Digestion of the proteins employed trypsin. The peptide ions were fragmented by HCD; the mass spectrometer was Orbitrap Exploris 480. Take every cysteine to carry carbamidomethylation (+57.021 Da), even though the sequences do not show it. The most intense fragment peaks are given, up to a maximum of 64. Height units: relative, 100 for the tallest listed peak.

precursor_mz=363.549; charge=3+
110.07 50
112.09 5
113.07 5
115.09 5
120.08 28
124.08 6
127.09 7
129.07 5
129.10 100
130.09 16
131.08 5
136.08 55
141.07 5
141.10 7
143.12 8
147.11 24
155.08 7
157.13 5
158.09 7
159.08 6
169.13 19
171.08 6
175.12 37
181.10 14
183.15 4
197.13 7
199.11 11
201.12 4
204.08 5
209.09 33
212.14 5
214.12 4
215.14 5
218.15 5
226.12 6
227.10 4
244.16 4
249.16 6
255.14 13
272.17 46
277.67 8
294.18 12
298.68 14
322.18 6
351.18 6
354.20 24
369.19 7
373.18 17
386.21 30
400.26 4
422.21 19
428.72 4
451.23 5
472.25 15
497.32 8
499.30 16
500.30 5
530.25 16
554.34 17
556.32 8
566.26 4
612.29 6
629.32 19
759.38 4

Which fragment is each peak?
ion	m/z
imm(H)	110.07
imm(R-NH3)	112.09
y1-NH3	158.09
y1	175.12
internal-GGV	214.12
y4++	249.16
y2-NH3	255.14
y2	272.17
y5++	277.67
b4	351.18
y3	400.26
b5	422.21
y4	497.32
y5	554.34

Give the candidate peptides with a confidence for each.
#1 HGGVALGPKPR (prob. 99%)

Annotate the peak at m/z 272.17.
At m/z 272.17: y2, corresponding to the last 2 residues (PR), charge 1+.